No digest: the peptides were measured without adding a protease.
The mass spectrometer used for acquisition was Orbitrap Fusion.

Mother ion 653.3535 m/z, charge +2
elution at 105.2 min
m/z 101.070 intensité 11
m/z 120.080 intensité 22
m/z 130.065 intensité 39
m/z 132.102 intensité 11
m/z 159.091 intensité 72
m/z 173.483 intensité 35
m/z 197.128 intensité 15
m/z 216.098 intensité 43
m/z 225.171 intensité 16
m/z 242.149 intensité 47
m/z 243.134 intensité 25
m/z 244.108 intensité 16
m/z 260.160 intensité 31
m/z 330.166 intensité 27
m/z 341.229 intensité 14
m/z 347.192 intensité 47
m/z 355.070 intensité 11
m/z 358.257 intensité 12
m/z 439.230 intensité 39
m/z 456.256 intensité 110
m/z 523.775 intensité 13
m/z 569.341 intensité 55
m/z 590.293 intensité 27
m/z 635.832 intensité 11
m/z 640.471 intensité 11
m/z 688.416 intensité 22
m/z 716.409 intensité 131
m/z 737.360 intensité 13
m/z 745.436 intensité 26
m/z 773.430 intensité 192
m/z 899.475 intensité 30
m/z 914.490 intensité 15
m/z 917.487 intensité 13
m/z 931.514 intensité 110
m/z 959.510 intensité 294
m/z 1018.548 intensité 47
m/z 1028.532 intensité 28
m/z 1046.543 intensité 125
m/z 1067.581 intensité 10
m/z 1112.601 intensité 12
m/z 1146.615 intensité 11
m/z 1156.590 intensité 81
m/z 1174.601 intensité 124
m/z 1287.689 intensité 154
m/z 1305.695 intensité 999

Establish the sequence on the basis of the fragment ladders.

For precursor m/z 653.3535 and charge 2+: neutral mass 1304.692 Da.

For the y series, read from the C-terminus and start from water plus a proton (19.018):
y1 132.102: +113.084 = L/I
y2 260.160: +128.058 = Q
y3 347.192: +87.032 = S
y5 590.293: +243.101 = perhaps D + Q, or E + N, or G + W (order unknown)
y6 737.360: +147.067 = F
Remaining mass between the last y ion and MH+: 568.34 = unidentified residues

Start at 1.007 (a proton) and follow the b series from the N-terminus:
b? 341.229: +340.222 = unidentified residues
b? 456.256: +115.027 = D
b? 569.341: +113.085 = L/I
b? 716.409: +147.068 = F
b? 773.430: +57.021 = G
b? 959.510: +186.080 = W
b? 1046.543: +87.033 = S
b? 1174.601: +128.058 = Q
Subtracting water and the last b ion from MH+: 113.09 = L/I

From these steps alone: (340.222 Da)DLFGWSQL. I and L are not distinguished.

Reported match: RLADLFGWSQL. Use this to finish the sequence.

Gap 340.222 -> RLA (340.222)
Calculated mass 1304.688 Da; observed 1304.692 Da.

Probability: 99%
What each peak is:
- y1, 132.102
- y2, 260.160
- y3, 347.192
- y5, 590.293
- y6, 737.360
- b3, 341.229
- b4, 456.256
- b5, 569.341
- b6, 716.409
- b7, 773.430
- b8, 959.510
- b9, 1046.543
- b9 2+, 523.775
- b10, 1174.601
- y2-H2O, 242.149
- y2-NH3, 243.134
- y3-NH3, 330.166
- b4-NH3, 439.230
- b9-H2O, 1028.532
- b10-H2O, 1156.590
- a6, 688.416
- a7, 745.436
- a8, 931.514
- a9, 1018.548
- parent, 1305.695
- int(SQ), 216.098
- int(GW), 244.108
- Q immonium, 101.070
- F immonium, 120.080
- W immonium, 159.091